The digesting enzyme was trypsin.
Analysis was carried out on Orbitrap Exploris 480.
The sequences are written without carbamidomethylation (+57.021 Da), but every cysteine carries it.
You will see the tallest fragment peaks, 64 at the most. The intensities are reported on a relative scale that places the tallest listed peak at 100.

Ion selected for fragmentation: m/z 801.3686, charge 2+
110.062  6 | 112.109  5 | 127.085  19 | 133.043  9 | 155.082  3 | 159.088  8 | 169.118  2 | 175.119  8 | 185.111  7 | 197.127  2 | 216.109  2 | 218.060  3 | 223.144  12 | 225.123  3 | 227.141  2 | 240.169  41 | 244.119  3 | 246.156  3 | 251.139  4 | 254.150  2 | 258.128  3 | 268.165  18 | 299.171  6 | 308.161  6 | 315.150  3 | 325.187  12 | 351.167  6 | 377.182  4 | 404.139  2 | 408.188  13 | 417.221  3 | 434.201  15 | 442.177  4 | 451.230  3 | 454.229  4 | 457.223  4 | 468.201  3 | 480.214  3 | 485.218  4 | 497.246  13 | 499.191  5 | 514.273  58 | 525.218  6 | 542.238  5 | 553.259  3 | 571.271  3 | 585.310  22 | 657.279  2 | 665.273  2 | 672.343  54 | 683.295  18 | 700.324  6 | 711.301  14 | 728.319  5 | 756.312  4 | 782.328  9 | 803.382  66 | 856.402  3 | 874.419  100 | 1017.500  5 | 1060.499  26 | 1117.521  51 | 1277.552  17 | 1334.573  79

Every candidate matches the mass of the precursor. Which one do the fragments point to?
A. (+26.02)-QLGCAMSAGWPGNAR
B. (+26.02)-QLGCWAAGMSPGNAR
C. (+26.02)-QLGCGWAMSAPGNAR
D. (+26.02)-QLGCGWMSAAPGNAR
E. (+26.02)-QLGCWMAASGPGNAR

Selected: C, (+26.02)-QLGCGWAMSAPGNAR.

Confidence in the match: 0.85
Annotation:
- 175.119: y1 +R
- 246.156: y2 +A
- 417.221: y4 +GN
- 514.273: y5 +P
- 585.310: y6 +A
- 672.343: y7 +S
- 803.382: y8 +M
- 874.419: y9 +A
- 1060.499: y10 +W
- 1117.521: y11 +G
- 1277.552: y12 +C
- 1334.573: y13 +G
- 155.082: b1 +(+26.02)-Q
- 268.165: b2 +L
- 325.187: b3 +G
- 485.218: b4 +C
- 542.238: b5 +G
- 728.319: b6 +W
- 497.246: y5-NH3
- 856.402: y9-H2O
- 251.139: b2-NH3
- 308.161: b3-NH3
- 782.328: b7-NH3
- 127.085: a1
- 240.169: a2
- 457.223: a4
- 700.324: a6
- 218.060: int(GC)
- 404.139: int(CGW)
- 133.043: immonium C(cam)